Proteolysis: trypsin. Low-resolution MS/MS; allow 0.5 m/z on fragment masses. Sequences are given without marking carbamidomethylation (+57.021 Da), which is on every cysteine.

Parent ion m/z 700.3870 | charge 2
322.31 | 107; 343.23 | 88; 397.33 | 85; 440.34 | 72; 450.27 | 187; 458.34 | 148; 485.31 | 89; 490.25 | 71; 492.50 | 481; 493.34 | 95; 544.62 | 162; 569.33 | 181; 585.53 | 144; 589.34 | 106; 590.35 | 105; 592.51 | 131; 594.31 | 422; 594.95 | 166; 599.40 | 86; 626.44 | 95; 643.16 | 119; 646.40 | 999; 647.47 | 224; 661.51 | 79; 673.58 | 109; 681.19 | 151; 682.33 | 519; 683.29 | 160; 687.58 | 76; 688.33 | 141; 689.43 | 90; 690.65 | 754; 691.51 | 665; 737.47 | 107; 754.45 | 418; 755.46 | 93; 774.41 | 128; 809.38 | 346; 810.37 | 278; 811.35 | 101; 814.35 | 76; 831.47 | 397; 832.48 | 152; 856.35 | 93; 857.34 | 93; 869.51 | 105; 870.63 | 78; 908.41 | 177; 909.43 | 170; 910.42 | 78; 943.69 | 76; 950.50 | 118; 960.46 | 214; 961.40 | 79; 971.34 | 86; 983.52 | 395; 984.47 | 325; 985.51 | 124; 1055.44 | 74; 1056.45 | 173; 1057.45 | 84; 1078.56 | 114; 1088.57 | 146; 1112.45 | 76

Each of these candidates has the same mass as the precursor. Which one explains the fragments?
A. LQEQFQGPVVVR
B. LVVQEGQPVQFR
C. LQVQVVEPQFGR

LVVQEGQPVQFR, labeled B. Matched fragment ions of the b and y series: 6 for A, 15 for B and 1 for C.

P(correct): 0.99
Labelled peaks: 322.31 (y2+) | 440.34 (b4+) | 450.27 (y3+) | 569.33 (b5+) | 594.31 (y10++) | 626.44 (b6+) | 646.40 (y5+) | 647.47 (y5+ isotope) | 737.47 (b7-NH3+) | 754.45 (b7+) | 755.46 (b7+ isotope) | 774.41 (y6+) | 814.35 (y7-NH3+) | 831.47 (y7+) | 832.48 (y7+ isotope) | 950.50 (b9+) | 960.46 (y8+) | 961.40 (y8+ isotope) | 1078.56 (b10+) | 1088.57 (y9+)